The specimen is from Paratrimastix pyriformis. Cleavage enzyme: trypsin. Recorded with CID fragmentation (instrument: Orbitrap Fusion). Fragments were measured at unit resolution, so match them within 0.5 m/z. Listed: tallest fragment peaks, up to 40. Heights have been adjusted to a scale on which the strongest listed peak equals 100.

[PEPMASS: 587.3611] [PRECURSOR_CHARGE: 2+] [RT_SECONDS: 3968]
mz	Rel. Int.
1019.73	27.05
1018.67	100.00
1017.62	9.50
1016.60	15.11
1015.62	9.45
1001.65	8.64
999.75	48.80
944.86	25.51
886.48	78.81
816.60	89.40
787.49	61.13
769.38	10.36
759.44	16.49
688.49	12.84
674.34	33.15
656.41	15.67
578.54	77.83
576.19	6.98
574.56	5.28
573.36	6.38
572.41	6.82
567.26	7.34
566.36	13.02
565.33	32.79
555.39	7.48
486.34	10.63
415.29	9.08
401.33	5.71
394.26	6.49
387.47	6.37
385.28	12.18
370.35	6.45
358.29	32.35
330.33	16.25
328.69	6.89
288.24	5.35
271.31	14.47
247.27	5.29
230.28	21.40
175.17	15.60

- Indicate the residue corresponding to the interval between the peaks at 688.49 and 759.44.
  Peak-to-peak difference 70.95; matches alanine (A), residue mass 71.04.

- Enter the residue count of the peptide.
  9 residues.

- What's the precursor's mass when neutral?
  1172.708 Da. Working: subtract the proton mass 1.00728 from the m/z, then multiply by 2.

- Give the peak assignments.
  175.17 y1 +R
288.24 y2 +L
688.49 y6
759.44 y7 +A
816.60 y8 +G
358.29 b1 +[+229.1629]-Q
415.29 b2 +G
486.34 b3 +A
573.36 b4 +S
674.34 b5 +T
787.49 b6 +I
886.48 b7 +V
999.75 b8 +L
271.31 y2-NH3
370.35 y3-NH3
555.39 b4-H2O
656.41 b5-H2O
330.33 a1
578.54 p-H2O^2+

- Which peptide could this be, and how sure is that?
  [+229.1629]-QGASTIVLR (high)

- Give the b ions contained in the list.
  b1, b2, b3, b4, b5, b6, b7 and b8.

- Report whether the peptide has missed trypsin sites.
  Missed sites: 0.

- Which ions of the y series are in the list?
  y1, y2, y6, y7 and y8.